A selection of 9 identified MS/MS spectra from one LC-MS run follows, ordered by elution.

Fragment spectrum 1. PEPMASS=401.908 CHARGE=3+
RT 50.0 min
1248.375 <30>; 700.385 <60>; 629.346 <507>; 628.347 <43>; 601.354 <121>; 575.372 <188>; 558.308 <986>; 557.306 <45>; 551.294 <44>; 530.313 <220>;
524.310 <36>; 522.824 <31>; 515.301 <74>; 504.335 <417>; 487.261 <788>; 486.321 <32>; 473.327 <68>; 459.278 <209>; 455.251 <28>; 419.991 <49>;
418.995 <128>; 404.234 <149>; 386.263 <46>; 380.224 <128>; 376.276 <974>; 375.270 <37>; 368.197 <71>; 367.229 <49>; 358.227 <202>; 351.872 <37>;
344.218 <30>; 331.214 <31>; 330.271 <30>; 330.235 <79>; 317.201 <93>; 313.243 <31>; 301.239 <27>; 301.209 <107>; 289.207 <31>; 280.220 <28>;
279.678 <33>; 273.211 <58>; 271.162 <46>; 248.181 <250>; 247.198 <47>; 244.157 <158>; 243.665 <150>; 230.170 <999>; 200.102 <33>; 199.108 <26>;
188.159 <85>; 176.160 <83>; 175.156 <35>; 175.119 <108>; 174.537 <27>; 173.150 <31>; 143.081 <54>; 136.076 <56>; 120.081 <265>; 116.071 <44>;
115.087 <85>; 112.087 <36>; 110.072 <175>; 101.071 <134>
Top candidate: [TMT6plex]-AGEAAAQK[TMT6plex] [very strong]
Labelled peaks:
  230.170 whole tag
  558.308 b(4)
  376.276 y(1)
  629.346 b(5)
  504.335 y(2)
  530.313 a(4)
  459.278 a(3)
  358.227 b(2)
  575.372 y(3)
  244.157 y(2)-NH3++
  101.071 Q immonium
  601.354 a(5)
  301.209 b(1)
  115.087 int(AA-CO)
  330.235 a(2)
  700.385 b(6)
  273.211 a(1)
  143.081 int(AA)
  200.102 int(AQ)
  279.678 y(3)-NH3++
  486.321 y(2)-H2O

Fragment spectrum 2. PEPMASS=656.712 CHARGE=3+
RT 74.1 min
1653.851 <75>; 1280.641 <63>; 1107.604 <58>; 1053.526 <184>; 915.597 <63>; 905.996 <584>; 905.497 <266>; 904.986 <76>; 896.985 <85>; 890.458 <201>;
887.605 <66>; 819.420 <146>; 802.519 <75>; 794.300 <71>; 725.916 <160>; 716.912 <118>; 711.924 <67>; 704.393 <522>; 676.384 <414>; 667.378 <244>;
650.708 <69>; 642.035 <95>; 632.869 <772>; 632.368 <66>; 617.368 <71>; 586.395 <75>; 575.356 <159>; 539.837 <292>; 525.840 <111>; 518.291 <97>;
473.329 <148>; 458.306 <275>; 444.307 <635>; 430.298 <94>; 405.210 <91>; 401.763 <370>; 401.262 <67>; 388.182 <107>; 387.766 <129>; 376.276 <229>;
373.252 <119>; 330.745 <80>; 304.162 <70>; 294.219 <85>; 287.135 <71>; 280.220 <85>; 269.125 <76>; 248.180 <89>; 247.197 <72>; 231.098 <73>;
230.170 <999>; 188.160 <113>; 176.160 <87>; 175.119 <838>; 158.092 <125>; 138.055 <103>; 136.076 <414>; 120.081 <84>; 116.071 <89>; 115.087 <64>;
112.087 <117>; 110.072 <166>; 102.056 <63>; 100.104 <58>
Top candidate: [TMT6plex]-K[TMT6plex]TGGIYADSVLTER [very strong]
Labelled peaks:
  230.170 whole tag
  175.119 y(1)
  632.869 b(8)++
  704.393 y(6)
  676.384 b(9)++
  136.076 Y immonium
  401.763 b(4)++
  539.837 b(6)++
  458.306 b(5)++
  667.378 b(9)-H2O++
  890.458 y(8)
  1053.526 y(9)
  725.916 b(10)++
  575.356 b(7)++
  819.420 y(7)
  158.092 y(1)-NH3
  373.252 b(3)++
  716.912 b(10)-H2O++
  112.087 R-NH3 immonium
  388.182 y(3)-NH3
  518.291 y(4)
  405.210 y(3)
  294.219 b(1)++
  802.519 b(4)
  231.098 int(TE)
  287.135 y(2)-NH3
  617.368 y(5)
  304.162 y(2)
  650.708 p-H2O+++
  887.605 a(5)
  1280.641 y(12)
  102.056 E immonium
  915.597 b(5)

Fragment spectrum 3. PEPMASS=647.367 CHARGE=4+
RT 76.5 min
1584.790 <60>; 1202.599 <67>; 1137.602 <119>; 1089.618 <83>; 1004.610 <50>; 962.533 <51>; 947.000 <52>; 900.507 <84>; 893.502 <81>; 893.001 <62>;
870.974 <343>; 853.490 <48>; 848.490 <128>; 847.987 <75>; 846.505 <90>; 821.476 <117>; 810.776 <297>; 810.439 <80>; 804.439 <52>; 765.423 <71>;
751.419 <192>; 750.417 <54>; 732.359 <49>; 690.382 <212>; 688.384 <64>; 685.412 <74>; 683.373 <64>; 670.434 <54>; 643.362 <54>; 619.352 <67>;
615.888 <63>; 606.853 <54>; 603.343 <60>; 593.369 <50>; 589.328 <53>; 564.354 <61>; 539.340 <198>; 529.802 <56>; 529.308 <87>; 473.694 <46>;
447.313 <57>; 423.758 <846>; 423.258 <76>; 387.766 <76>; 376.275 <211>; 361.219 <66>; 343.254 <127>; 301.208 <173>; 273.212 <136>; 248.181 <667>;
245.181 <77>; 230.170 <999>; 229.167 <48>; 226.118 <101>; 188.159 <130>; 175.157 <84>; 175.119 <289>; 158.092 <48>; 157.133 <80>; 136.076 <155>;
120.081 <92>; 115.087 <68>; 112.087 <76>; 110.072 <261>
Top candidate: [TMT6plex]-SGK[TMT6plex]DPNHFRPAGLPDK[TMT6plex]Y [strong]
Labelled peaks:
  230.170 whole tag
  423.758 b(4)++
  870.974 y(13)++
  110.072 H immonium
  539.340 y(2)
  751.419 y(4)
  136.076 Y immonium
  226.118 int(PAG)
  120.081 F immonium
  846.505 b(4)
  529.308 b(6)++
  1089.618 y(8)
  112.087 R-NH3 immonium
  765.423 y(11)++
  683.373 b(15)+++
  688.384 y(10)-NH3++
  589.328 b(7)-NH3++

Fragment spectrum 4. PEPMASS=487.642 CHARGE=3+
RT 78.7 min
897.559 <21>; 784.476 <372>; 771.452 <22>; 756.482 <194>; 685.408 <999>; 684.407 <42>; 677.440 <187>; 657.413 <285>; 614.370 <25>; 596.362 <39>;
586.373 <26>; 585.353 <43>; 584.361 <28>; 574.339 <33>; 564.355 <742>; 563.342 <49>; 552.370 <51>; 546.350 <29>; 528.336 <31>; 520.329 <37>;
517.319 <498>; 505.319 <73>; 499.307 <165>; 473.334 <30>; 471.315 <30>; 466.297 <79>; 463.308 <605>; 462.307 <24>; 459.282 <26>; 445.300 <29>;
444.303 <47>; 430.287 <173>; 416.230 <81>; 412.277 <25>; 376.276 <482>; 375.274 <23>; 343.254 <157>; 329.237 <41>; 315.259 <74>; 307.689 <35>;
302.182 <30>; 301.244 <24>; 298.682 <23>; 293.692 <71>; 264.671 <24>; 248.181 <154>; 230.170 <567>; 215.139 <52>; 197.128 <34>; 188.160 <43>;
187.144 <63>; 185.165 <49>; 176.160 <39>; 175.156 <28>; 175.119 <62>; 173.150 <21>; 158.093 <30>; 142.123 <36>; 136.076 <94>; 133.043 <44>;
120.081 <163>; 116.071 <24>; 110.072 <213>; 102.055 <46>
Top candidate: [TMT6plex]-LSSPAVITSK[TMT6plex] [very strong]
Labelled peaks:
  685.408 b(5)
  564.355 y(3)
  463.308 y(2)
  230.170 whole tag
  517.319 b(3)
  376.276 y(1)
  784.476 b(6)
  657.413 a(5)
  756.482 a(6)
  677.440 y(4)
  430.287 b(2)
  499.307 b(3)-H2O
  343.254 b(1)
  315.259 a(1)
  187.144 int(IT-CO)
  215.139 int(IT)
  596.362 b(4)-H2O
  197.128 int(IT-H2O)
  546.350 y(3)-H2O
  445.300 y(2)-H2O
  586.373 a(4)
  412.277 b(2)-H2O
  614.370 b(4)
  897.559 b(7)

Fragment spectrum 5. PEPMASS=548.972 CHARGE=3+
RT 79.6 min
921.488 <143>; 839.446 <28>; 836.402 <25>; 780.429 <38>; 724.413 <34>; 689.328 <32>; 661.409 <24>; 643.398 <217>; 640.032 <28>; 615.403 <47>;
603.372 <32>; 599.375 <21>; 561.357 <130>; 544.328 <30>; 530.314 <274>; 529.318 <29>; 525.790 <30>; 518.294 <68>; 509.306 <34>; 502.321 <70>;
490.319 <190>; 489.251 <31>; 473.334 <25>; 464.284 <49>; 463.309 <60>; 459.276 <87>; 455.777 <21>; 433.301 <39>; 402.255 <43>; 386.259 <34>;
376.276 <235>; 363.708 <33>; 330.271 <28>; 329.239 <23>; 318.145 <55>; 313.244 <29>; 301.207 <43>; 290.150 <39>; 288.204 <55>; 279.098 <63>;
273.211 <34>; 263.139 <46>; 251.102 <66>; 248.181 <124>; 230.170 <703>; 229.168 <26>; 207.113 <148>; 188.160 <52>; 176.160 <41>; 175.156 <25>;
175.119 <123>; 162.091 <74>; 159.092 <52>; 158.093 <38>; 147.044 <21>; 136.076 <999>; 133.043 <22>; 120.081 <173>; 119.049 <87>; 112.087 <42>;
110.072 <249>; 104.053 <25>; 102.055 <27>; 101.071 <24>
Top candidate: [TMT6plex]-ATGALYDYANK[TMT6plex] [very strong]
Labelled peaks:
  136.076 Y immonium
  230.170 whole tag
  530.314 b(4)
  376.276 y(1)
  643.398 b(5)
  490.319 y(2)
  921.488 b(7)
  561.357 y(3)
  459.276 b(3)
  502.321 a(4)
  251.102 int(YD-CO)
  279.098 int(YD)
  615.403 a(5)
  301.207 b(1)
  402.255 b(2)
  724.413 y(4)
  273.211 a(1)
  544.328 y(3)-NH3
  839.446 y(5)

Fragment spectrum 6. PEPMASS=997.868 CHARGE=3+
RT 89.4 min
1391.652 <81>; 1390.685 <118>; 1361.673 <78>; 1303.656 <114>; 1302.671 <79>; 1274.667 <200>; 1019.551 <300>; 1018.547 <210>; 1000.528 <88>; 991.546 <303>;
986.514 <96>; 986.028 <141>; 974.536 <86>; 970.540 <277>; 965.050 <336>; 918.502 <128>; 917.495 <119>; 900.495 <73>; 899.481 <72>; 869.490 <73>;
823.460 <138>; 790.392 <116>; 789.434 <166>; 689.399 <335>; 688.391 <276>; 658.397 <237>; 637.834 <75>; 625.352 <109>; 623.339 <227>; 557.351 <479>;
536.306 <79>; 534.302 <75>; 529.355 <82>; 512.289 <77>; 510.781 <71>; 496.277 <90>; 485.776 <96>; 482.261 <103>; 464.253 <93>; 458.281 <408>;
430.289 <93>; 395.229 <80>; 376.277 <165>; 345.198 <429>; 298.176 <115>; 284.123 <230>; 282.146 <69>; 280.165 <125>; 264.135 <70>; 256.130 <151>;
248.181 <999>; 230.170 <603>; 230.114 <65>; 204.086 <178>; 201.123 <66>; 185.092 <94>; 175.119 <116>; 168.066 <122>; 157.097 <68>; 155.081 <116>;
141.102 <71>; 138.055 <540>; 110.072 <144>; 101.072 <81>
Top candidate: [TMT6plex]-DIVMTQTP[Oxidation]LSLSVSPGEPASISC[Carbamidomethyl]K[TMT6plex] [strong]
Labelled peaks:
  230.170 whole tag
  557.351 b(3)
  345.198 b(1)
  458.281 b(2)
  991.546 y(7)
  688.391 b(4)
  284.123 int(PGE)
  623.339 y(3)
  1018.547 b(7)
  1274.667 y(10)
  789.434 b(5)
  376.277 y(1)
  256.130 int(PAS)
  823.460 y(5)
  918.502 b(6) M+1
  917.495 b(6)
  430.289 a(2)
  496.277 y(7)++
  1000.528 b(7)-H2O
  529.355 a(3)
  101.072 Q immonium
  536.306 y(2)
  637.834 y(10)++
  899.481 b(6)-H2O

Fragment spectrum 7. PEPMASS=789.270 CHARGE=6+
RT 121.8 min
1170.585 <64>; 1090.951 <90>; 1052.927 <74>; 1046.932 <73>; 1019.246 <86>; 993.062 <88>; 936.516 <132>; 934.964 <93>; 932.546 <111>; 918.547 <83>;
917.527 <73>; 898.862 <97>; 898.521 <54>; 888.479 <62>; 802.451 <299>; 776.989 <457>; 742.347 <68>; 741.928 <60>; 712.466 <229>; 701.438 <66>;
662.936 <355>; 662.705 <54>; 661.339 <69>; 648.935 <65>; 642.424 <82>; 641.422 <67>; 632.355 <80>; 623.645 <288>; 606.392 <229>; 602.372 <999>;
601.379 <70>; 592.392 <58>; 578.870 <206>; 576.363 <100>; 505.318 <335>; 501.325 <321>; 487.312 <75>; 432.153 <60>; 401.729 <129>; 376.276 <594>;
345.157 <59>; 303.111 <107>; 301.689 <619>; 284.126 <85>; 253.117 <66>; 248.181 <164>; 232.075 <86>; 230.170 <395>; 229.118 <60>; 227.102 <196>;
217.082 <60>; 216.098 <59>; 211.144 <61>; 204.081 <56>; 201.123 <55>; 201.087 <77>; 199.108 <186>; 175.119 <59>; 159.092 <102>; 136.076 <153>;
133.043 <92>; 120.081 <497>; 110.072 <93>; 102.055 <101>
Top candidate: [TMT6plex]-DTVVK[TMT6plex]PLLVEPEGIEK[TMT6plex]EETFNTLLC[Carbamidomethyl]AAETDVPEK[TMT6plex] [strong]
Labelled peaks:
  602.372 y(3)
  301.689 y(3)++
  376.276 y(1)
  120.081 F immonium
  776.989 b(10)++
  230.170 whole tag
  662.936 b(8)++
  505.318 y(2)
  501.325 b(5)++
  712.466 b(9)++
  606.392 b(7)++
  227.102 int(EP)
  199.108 int(EP-CO)
  303.111 int(C[Carbamidomethyl]AA)
  102.055 E immonium
  898.862 b(18)+++ M+1
  133.043 C(cam) immonium
  1019.246 b(21)+++
  232.075 int(C[Carbamidomethyl]A)
  284.126 int(PEG)
  918.547 b(13)++
  201.087 int(AE)
  487.312 y(2)-H2O
  1052.927 b(22)+++
  701.438 y(4)
  211.144 int(PL)
  217.082 int(TD)
  432.153 int(C[Carbamidomethyl]AAE)
  229.118 int(VE)
  216.098 int(NT)
  345.157 int(LC[Carbamidomethyl]A)
  204.081 int(C[Carbamidomethyl]A-CO)
  201.123 int(TV)
  898.521 b(18)+++

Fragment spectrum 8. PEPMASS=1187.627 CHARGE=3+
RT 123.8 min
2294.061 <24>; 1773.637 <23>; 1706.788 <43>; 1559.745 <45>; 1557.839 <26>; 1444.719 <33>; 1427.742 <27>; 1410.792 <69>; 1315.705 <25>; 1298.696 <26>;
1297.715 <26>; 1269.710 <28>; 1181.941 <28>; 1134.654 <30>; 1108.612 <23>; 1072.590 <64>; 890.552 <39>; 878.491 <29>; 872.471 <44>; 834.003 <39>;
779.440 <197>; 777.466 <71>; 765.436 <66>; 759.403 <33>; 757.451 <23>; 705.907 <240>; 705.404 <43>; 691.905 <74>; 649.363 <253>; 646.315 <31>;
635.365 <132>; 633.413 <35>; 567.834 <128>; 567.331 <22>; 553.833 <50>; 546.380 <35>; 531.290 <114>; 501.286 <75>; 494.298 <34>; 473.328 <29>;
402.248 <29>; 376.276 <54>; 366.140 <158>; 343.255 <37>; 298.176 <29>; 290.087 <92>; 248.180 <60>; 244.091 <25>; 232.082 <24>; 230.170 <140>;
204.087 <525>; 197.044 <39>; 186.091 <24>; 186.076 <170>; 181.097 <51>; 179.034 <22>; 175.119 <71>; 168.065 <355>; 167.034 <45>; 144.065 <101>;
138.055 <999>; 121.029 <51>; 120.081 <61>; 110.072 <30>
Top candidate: [TMT6plex]-GVDK[TMT6plex]EFYLFPTVFDENESLLLDENIR [very strong]
Labelled peaks:
  649.363 b(7)++
  705.907 b(8)++
  779.440 b(9)++
  230.170 whole tag
  567.834 b(6)++
  531.290 y(4)
  501.286 b(3)
  175.119 y(1)
  1410.792 b(8)
  1072.590 y(9)
  120.081 F immonium
  1559.745 y(13)
  872.471 y(7)
  494.298 b(5)++
  1444.719 y(12)
  759.403 y(6)
  646.315 y(5)
  1134.654 b(6)
  878.491 b(11)++
  402.248 y(3)
  298.176 int(PTV)
  1181.941 p-NH3+++
  1297.715 b(7)
  1315.705 y(11)

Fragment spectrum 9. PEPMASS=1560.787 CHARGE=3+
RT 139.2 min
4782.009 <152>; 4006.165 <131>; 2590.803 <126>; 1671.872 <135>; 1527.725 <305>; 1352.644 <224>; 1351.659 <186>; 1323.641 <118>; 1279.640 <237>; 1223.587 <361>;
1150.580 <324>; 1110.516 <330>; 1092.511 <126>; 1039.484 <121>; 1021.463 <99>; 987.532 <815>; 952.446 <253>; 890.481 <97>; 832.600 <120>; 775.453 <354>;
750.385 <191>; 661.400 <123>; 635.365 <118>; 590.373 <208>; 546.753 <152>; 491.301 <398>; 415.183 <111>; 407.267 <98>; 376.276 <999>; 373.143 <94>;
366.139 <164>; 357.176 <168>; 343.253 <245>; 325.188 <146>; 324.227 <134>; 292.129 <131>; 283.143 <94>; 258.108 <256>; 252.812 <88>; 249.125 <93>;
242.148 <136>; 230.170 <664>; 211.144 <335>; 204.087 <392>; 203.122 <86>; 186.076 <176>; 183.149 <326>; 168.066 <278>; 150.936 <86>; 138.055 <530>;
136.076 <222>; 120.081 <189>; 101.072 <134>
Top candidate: [TMT6plex]-IYEDSDSALQLQDFYQEVANPLLTAVTFEYPDNAVDK[TMT6plex] [very strong]
Labelled peaks:
  376.276 y(1)
  987.532 y(7)
  230.170 whole tag
  491.301 y(2)
  1223.587 b(9)
  775.453 y(5)
  211.144 int(PL)
  1110.516 b(8)
  183.149 int(PL-CO)
  1150.580 y(8)
  1527.725 y(11)
  258.108 int(QE)
  952.446 b(6)
  343.253 b(1)
  1279.640 y(9)
  136.076 Y immonium
  590.373 y(3)
  750.385 b(4)
  120.081 F immonium
  1351.659 b(10)
  357.176 int(LQD)
  325.188 int(NPL)
  242.148 int(LQ)
  324.227 int(PLL)
  101.072 Q immonium
  292.129 int(YQ)
  1092.511 b(8)-H2O
  661.400 y(4)
  1039.484 b(7)
  635.365 b(3)
  1021.463 b(7)-H2O
  890.481 y(6)
  283.143 int(ANP)
  249.125 int(TF)

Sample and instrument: The biological material was derived from Canis lupus familiaris. Experimental condition: material: blood plasma. Digestion protease: trypsin. The spectra were recorded on Q Exactive Plus.